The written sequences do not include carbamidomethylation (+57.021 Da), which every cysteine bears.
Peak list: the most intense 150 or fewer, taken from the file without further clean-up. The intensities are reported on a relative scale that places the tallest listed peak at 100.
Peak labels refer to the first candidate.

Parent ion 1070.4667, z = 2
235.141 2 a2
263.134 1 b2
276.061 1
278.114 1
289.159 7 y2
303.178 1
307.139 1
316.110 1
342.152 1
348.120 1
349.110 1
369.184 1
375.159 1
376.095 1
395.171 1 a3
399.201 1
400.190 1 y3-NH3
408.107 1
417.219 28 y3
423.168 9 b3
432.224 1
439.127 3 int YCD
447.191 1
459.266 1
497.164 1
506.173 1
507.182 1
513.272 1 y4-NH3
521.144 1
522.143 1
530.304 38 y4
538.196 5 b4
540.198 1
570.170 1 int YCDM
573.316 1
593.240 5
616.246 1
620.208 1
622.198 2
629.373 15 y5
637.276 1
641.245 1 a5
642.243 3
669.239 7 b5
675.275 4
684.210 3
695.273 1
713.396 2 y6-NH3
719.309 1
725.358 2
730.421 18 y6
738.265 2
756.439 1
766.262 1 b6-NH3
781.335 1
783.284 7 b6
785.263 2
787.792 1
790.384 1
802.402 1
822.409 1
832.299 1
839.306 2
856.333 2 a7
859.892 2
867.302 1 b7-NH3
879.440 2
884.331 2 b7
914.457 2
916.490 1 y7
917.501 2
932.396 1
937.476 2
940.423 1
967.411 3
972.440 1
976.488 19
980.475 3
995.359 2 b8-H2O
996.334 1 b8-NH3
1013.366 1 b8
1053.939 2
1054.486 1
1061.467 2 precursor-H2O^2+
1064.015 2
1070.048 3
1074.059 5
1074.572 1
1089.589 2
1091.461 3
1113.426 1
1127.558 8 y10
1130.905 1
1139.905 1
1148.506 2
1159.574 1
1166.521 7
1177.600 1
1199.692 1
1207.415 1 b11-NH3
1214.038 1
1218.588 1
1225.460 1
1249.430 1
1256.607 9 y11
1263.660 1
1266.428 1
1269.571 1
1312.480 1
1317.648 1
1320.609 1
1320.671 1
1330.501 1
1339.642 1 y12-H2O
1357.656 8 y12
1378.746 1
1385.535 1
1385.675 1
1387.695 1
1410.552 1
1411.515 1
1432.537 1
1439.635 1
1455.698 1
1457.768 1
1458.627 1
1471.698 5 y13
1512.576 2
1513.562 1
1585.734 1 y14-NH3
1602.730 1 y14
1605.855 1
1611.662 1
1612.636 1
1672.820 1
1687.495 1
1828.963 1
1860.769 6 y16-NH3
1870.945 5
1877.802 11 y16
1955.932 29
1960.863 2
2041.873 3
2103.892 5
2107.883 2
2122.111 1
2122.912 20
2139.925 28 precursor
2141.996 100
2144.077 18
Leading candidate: VYCDMNTEN(-17.03)GGWTVIQNR
Match confidence: 70%
Observed mass: 2138.919 Da

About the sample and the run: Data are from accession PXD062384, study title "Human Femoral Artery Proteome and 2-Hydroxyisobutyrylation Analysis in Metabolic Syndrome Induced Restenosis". The material is from Homo sapiens. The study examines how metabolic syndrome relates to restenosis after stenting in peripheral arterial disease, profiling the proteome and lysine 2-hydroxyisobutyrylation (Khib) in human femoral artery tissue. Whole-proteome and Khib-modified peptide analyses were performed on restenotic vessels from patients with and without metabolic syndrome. Proteins were subjected to digestion with trypsin. Acquired on timsTOF Pro. Fragment peaks have been charge-reduced to 1+ wherever their charge could be determined.